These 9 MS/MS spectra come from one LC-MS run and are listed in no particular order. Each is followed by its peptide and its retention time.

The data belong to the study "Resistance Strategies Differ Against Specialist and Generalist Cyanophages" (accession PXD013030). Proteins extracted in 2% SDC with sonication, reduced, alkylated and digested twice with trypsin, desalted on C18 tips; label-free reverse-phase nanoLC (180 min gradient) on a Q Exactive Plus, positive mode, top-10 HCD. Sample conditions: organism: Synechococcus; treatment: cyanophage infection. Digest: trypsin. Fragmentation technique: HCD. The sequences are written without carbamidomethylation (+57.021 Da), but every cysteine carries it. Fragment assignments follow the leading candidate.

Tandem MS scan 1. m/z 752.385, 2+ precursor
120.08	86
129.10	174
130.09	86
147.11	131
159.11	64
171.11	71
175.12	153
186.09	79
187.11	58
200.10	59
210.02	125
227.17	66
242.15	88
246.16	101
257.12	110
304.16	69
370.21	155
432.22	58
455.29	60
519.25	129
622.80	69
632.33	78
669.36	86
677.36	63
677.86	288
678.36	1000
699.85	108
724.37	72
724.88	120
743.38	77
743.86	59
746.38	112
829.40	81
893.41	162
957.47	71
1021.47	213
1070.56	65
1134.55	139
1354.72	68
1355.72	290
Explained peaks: 171.11: b2, 175.12: y1, 242.15: b3, 246.16: y2, 257.12: int(GAQ), 370.21: b4, 432.22: y4, 519.25: y5, 622.80: y11-H2O 2+, 632.33: y6, 743.86: precursor-NH3 2+, 746.38: y7, 893.41: y8, 957.47: y9-CH4SO, 1021.47: y9, 1070.56: y10-CH4SO, 1134.55: y10
Putative peptide: IGAQLQM[Oxidation]NLSGEAR
Confidence: 0.99
Eluted at 115.3 min

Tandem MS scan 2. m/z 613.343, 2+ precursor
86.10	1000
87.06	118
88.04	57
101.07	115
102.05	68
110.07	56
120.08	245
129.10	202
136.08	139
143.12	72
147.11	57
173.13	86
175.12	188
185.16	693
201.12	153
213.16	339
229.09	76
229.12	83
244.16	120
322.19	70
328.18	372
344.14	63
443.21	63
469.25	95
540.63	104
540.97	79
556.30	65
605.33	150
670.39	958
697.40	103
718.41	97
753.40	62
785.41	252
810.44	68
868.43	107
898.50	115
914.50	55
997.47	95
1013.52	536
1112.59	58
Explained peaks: 86.10: immonium L/I, 88.04: immonium D, 175.12: y1, 185.16: a2, 201.12: int(DL-CO), 213.16: b2, 229.12: int(DL), 328.18: b3, 344.14: int(DLD), 443.21: int(VDLD), 556.30: b5, 670.39: y6, 785.41: y7, 898.50: y8, 1013.52: y9, 1112.59: y10
Putative peptide: IVDLDPTSPLR
Confidence: 0.99
Eluted at 149.3 min

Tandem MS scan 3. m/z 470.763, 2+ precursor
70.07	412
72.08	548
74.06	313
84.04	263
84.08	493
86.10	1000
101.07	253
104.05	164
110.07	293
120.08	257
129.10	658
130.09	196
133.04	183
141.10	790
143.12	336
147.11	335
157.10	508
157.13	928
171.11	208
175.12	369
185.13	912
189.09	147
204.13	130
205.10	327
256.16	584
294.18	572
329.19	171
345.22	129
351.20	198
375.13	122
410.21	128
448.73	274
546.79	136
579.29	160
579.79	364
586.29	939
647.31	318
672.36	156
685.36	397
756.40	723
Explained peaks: 70.07: immonium P, 72.08: immonium V, 84.04: immonium E-H2O, 86.10: immonium L/I, 129.10: int(VG-CO), 143.12: int(AV-CO), 157.10: int(VG), 157.13: a2, 171.11: int(AV), 175.12: y1, 185.13: b2, 256.16: b3, 329.19: y3, 586.29: y6, 685.36: y7, 756.40: y8
Putative peptide: ALAVGAEGPR
Confidence: 0.99
Eluted at 83.4 min

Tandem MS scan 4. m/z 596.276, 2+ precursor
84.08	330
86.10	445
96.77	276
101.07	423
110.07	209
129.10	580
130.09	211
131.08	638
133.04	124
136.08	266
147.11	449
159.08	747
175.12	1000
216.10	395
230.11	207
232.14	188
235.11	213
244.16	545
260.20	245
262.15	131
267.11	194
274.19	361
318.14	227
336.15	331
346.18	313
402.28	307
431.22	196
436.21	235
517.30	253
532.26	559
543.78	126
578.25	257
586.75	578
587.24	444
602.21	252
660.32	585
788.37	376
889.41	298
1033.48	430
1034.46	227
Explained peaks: 101.07: immonium Q, 131.08: a2, 159.08: b2, 175.12: y1, 216.10: b3, 230.11: int(TQ), 232.14: y2, 346.18: y3, 436.21: y7-H2O 2+, 532.26: y4, 660.32: y5, 788.37: y6, 889.41: y7, 1033.48: y9
Putative peptide: SAGSTQQWNGR
Confidence: 0.99
Eluted at 66.4 min

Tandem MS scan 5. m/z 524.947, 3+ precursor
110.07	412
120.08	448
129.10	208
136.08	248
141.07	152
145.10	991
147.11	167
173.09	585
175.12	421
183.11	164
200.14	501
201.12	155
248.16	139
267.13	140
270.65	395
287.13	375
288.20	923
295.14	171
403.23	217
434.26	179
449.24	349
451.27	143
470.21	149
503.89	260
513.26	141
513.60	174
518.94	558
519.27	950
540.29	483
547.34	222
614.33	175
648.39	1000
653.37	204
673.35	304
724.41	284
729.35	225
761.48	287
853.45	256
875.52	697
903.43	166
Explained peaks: 110.07: immonium H, 175.12: y1, 200.14: a2, 270.65: y4 2+, 288.20: y2, 295.14: b5-H2O 2+, 403.23: y3, 449.24: y11 3+, 518.94: precursor-H2O 3+, 519.27: precursor-NH3 3+, 540.29: y4, 653.37: y5, 673.35: y11 2+, 724.41: y6, 853.45: y7, 903.43: b8-NH3
Putative peptide: QVHNQLEALHDLR
Confidence: 0.99
Apparently also in the isolation window: TANITLSVTK (2+), giving 147.11: y1, 173.09: b2, 248.16: y2, 287.13: b3, 547.34: y5, 648.39: y6, 761.48: y7, 875.52: y8
Eluted at 119.3 min

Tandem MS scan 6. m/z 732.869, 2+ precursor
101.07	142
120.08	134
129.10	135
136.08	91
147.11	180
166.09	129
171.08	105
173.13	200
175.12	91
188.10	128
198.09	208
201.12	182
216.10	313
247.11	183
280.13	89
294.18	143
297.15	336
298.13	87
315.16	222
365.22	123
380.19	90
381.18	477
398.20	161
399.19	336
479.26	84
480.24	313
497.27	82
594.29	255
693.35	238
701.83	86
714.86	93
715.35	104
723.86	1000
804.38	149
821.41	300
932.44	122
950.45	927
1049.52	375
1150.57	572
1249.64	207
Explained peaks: 101.07: a1, 120.08: immonium F, 129.10: y1-H2O, 147.11: y1, 173.13: int(VT-CO), 188.10: a2, 198.09: b2-H2O, 201.12: int(VT), 216.10: b2, 294.18: y2, 297.15: b3-H2O, 315.16: b3, 365.22: y3, 398.20: b4-H2O, 399.19: b4-NH3, 480.24: y4, 497.27: b5-H2O, 594.29: y5, 693.35: y6, 723.86: precursor-H2O 2+, 804.38: y7-NH3, 821.41: y7, 932.44: y8-H2O, 950.45: y8, 1049.52: y9, 1150.57: y10, 1249.64: y11
Putative peptide: QSVTVEQVNDAFK
Confidence: 0.99
Eluted at 140.4 min

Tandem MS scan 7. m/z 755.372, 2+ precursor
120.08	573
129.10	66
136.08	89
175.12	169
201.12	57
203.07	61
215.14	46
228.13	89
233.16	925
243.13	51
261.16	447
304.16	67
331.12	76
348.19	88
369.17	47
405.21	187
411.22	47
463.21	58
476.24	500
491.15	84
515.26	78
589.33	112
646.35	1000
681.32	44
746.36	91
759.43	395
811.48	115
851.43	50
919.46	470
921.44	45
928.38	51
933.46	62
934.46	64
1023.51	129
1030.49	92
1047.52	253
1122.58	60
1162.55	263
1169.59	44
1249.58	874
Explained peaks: 120.08: immonium F, 175.12: y1, 201.12: int(LS), 203.07: int(SD), 233.16: a2, 261.16: b2, 304.16: y2, 331.12: int(SDQ), 348.19: b3, 405.21: y3, 463.21: b4, 476.24: y4, 491.15: int(SDQC), 515.26: y9-H2O 2+, 589.33: y5, 646.35: y6, 746.36: precursor-H2O 2+, 759.43: y7, 919.46: y8, 1030.49: y9-NH3, 1047.52: y9, 1162.55: y10, 1249.58: y11
Putative peptide: FLSDQCIGIATER
Confidence: 0.99
Eluted at 147.1 min

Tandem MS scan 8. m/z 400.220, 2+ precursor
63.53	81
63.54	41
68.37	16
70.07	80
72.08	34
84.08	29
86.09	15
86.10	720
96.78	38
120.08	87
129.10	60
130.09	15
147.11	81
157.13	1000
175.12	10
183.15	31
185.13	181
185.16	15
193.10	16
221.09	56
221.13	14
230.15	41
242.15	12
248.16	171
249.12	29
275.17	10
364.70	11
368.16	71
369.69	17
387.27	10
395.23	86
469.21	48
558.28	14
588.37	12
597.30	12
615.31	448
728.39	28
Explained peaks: 84.08: immonium K-NH3, 86.10: immonium L/I, 120.08: immonium F, 129.10: y1-H2O, 130.09: y1-NH3, 147.11: y1, 157.13: a2, 185.13: b2, 193.10: int(GY-CO), 221.09: int(GY), 221.13: int(FT-CO), 230.15: y2-H2O, 242.15: b3, 248.16: y2, 249.12: int(FT), 364.70: y6 2+, 368.16: int(GYF), 395.23: y3, 469.21: int(GYFT), 558.28: y4, 597.30: y5-H2O, 615.31: y5, 728.39: y6
Putative peptide: AIGYFTK
Confidence: 0.99
Eluted at 110.8 min

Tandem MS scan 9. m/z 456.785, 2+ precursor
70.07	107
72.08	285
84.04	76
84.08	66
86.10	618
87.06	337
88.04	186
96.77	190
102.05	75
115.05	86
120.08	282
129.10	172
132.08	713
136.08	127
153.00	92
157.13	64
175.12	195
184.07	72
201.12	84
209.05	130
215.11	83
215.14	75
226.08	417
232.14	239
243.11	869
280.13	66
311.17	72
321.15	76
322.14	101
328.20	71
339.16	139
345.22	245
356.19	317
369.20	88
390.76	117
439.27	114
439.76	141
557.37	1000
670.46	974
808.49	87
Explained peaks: 72.08: immonium V, 84.04: immonium Q-NH3, 86.10: immonium L/I, 87.06: a1, 175.12: y1, 215.11: a2, 226.08: b2-NH3, 232.14: y2, 243.11: b2, 328.20: a3, 339.16: b3-NH3, 345.22: y3, 356.19: b3, 557.37: y5, 670.46: y6
Putative peptide: NQLVLIGR
Confidence: 0.99
Eluted at 129.8 min